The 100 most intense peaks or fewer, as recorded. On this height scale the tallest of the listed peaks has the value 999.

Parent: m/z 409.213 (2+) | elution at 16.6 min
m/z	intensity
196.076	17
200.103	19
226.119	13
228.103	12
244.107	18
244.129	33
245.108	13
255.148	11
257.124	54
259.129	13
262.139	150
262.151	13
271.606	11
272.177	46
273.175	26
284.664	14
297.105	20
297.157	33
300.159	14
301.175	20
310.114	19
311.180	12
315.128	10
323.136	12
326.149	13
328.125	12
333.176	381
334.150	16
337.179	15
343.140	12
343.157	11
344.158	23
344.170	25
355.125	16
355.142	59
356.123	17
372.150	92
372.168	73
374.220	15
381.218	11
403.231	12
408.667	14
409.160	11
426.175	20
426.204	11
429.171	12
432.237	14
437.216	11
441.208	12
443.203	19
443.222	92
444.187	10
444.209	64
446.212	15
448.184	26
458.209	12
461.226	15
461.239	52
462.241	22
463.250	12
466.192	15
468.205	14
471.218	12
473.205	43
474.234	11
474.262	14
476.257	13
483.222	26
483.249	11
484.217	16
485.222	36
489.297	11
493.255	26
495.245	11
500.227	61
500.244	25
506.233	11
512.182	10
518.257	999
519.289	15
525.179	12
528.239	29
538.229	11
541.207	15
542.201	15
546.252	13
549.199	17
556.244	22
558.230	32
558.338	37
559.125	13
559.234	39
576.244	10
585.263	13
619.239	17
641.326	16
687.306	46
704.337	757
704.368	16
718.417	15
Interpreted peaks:
m/z 262.139: y2
m/z 333.176: y3
m/z 461.239: y4
m/z 518.257: y5
m/z 704.337: y6
m/z 244.129: y2-H2O
m/z 443.222: y4-H2O
m/z 444.209: y4-NH3
m/z 500.244: y5-H2O
m/z 687.306: y6-NH3
m/z 344.158: y6-NH3++
m/z 272.177: a2
m/z 200.103: internal-QA
m/z 244.107: internal-WG
m/z 257.124: internal-GQA
m/z 315.128: internal-QAD
m/z 372.150: internal-GQAD
m/z 372.168: internal-WGQ
m/z 443.203: internal-WGQA
m/z 462.241: y4 iso1
Sequence: IWGQADK - 0.99
Intensity explained: 68%
Backbone bonds with an ion: 5 of 6
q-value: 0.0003
Organism: Caulobacter vibrioides
Precursor neutral mass: 816.411 Da

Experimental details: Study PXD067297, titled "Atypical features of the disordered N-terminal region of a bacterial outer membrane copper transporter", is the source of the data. Sample species: Caulobacter vibrioides NA1000. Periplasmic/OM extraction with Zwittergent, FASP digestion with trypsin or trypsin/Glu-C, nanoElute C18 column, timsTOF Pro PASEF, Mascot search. Conditions of this sample: strain: NA1000; medium: PYE. The protein sample was treated with trypsin for digestion. The spectra were recorded on timsTOF Pro.